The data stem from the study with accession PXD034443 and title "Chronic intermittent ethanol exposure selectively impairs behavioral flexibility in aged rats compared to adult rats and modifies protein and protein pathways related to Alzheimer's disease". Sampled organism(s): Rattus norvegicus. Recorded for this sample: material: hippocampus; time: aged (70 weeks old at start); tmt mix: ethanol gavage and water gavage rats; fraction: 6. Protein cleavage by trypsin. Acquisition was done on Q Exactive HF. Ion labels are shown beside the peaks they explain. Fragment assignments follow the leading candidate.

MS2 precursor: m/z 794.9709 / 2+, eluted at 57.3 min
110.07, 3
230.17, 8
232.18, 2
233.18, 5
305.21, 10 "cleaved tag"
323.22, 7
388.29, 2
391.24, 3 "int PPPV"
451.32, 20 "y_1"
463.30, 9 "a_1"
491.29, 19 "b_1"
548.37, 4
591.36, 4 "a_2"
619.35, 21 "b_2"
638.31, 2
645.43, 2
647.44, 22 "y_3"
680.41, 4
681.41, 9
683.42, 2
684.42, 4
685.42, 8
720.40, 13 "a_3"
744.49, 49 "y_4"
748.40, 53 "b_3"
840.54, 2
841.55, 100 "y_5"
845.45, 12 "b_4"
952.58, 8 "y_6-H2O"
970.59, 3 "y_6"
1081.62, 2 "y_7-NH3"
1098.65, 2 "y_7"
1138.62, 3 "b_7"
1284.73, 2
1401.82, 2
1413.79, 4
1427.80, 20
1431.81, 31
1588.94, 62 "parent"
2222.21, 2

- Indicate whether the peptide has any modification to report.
  Yes, this peptide has a TMTpro tag on the N-terminus and a TMTpro tag on K8.

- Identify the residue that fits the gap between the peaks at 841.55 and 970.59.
  The spacing comes out at 129.04. That corresponds to glutamate (E), residue mass 129.04.

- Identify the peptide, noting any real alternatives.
  (+304.21)-WQEPPPVK(+304.21)
Estimated confidence: 0.99
Close rivals: none

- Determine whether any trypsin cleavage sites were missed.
  No missed sites.

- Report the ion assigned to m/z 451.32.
  The signal at m/z 451.32 is annotated y_1: the last residue (K), charge 1+.